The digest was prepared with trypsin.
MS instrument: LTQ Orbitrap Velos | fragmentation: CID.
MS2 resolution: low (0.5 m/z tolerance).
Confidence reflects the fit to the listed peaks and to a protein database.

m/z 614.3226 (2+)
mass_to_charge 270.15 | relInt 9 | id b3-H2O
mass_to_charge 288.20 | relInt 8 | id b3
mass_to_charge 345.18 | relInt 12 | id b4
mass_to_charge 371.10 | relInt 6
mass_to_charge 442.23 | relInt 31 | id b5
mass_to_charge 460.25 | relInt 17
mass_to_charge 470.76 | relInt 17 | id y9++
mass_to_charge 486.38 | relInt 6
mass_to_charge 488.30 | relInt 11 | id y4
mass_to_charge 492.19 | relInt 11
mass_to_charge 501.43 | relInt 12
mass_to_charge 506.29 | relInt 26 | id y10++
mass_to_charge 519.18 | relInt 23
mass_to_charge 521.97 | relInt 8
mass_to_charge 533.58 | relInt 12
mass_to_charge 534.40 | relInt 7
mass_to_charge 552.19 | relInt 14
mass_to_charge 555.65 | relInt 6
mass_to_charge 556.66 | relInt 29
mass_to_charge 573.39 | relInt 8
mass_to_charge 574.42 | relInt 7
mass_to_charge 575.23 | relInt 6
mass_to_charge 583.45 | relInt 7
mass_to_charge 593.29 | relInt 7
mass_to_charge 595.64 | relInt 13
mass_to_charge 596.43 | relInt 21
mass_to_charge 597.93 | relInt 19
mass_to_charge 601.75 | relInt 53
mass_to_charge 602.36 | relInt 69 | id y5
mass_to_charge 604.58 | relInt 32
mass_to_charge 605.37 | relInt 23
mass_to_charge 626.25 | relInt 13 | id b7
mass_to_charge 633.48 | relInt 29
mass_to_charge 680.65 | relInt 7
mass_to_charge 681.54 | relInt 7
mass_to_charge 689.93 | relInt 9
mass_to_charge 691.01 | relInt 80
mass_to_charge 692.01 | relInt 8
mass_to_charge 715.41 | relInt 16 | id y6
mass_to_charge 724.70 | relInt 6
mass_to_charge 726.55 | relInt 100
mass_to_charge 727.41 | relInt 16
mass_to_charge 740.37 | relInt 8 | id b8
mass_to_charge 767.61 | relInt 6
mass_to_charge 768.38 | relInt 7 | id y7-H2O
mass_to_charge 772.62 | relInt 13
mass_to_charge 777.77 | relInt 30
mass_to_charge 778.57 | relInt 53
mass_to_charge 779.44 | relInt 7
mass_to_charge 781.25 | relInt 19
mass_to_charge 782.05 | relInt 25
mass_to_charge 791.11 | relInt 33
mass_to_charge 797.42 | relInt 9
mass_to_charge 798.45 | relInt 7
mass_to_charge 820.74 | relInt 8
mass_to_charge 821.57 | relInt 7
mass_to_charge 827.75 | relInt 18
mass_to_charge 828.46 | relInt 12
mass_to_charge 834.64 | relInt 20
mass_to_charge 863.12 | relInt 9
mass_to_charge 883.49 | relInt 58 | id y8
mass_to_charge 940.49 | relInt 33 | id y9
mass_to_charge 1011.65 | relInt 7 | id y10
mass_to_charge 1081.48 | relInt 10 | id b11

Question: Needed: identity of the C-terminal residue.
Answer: Lysine, symbol K.

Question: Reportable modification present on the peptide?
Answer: No, none.

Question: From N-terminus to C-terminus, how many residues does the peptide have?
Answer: 12 residues long.

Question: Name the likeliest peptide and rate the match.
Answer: DTAGPAINPMIK
Chance of being right: 0.99
Other possibilities: -

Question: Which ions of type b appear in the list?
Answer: b3, b4, b5, b7, b8 and b11.

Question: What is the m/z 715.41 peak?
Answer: m/z 715.41 is y6: the last 6 residues (INPMIK), charge 1+.